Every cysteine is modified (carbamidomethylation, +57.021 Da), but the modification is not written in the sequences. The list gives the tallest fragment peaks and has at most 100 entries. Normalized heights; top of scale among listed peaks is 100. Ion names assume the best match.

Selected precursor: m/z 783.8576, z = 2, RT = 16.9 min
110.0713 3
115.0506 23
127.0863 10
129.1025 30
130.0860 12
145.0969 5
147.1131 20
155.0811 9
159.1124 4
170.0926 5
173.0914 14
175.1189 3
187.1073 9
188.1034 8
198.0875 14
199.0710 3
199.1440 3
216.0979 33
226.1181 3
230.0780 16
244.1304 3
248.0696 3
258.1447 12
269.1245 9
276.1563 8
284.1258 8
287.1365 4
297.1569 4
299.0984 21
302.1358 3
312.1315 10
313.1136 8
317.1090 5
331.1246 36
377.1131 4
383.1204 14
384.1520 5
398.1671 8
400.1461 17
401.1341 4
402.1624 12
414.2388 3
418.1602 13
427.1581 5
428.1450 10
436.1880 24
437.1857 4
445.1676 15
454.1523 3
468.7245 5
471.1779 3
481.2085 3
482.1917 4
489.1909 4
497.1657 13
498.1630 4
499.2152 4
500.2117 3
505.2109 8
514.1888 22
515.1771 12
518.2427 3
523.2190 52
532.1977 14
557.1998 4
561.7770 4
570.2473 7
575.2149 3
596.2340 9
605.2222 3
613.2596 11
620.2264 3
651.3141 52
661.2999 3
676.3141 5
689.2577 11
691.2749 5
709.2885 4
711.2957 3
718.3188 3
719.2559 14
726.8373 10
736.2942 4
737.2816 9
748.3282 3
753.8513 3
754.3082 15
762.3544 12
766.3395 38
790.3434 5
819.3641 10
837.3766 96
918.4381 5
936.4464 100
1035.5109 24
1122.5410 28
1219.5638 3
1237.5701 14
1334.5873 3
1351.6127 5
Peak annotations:
- 936.4464: y8
- 837.3766: y7
- 523.2190: y4
- 651.3141: y5
- 766.3395: y6
- 331.1246: int(TND)
- 216.0979: b2
- 129.1025: y1-H2O
- 1122.5410: y10
- 436.1880: y3
- 1035.5109: y9
- 115.0506: b1
- 514.1888: b5-H2O
- 299.0984: int(NDS-H2O)
- 147.1131: y1
- 230.0780: int(ND)
- 445.1676: b4
- 198.0875: b2-H2O
- 532.1977: b5
- 1237.5701: y11
- 418.1602: int(TNDS)
- 258.1447: y2-H2O
- 130.0860: y1-NH3
- 515.1771: b5-NH3
- 613.2596: b6-H2O
- 428.1450: b4-NH3
- 726.8373: y13^2
- 312.1315: b3-H2O
- 819.3641: y7-H2O
- 187.1073: int(SV)
- 505.2109: y4-H2O
- 188.1034: a2
- 313.1136: b3-NH3
- 276.1563: y2
- 284.1258: int(DSV-H2O)
- 676.3141: y12^2
- 1351.6127: y12
- 427.1581: b4-H2O
- 468.7245: y8^2
- 317.1090: int(NDS)
- 918.4381: y8-H2O
- 159.1124: int(SV-CO)
- 561.7770: y10^2
- 377.1131: int(SCE)
- 1219.5638: y11-H2O
- 248.0696: int(SC)
- 244.1304: int(DK)
- 748.3282: y6-H2O
- 1334.5873: y12-NH3
- 302.1358: int(DSV)
- 718.3188: y13-NH3^2
- 199.1440: int(VV)
Interpretation: [Carbamyl]-ATNDSVVADKSCEK
Assignment confidence: 0.99
Mods: carbamylation on the N-terminus; Intensity explained: 75%; Source protein: Proteasome subunit beta type-10 (PSMB10, P40306); Residues: 59-72; Taxon: Homo sapiens

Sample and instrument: The sample is from Homo sapiens. Digestion was done with trypsin. Note that fragmentation was by HCD.